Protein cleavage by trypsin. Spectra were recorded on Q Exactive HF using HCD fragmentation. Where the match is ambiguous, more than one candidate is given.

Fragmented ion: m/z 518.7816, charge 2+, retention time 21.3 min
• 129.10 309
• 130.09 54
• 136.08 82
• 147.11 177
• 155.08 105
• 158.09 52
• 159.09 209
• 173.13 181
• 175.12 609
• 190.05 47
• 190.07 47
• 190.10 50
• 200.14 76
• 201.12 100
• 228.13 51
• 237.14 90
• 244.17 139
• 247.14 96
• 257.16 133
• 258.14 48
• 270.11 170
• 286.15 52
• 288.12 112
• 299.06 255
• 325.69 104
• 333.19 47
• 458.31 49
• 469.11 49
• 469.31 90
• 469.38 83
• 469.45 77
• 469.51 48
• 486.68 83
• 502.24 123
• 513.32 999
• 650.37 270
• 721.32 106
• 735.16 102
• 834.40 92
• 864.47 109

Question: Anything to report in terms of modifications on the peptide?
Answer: None.

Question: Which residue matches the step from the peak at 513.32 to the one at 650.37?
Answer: A gap of 137.05 fits histidine (H), residue mass 137.06.

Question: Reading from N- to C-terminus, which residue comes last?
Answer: Arginine [R].

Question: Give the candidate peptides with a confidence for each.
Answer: ATDVHPLQR [0.99]

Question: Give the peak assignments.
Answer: {"513.32": "y4", "175.12": "y1", "650.37": "y5", "270.11": "b3-H2O", "257.16": "y4^2", "288.12": "b3", "864.47": "y7", "155.08": "b2-H2O", "325.69": "y5^2", "237.14": "int VH", "158.09": "y1-NH3", "286.15": "y2-NH3"}

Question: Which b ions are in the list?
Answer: b3.

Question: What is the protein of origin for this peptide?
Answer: Helicase SRCAP (SRCAP, Q6ZRS2), residues 932 to 940.

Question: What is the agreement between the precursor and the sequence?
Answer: Calculated m/z: 518.7803; error: +2.4 ppm.

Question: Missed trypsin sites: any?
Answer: No site was missed.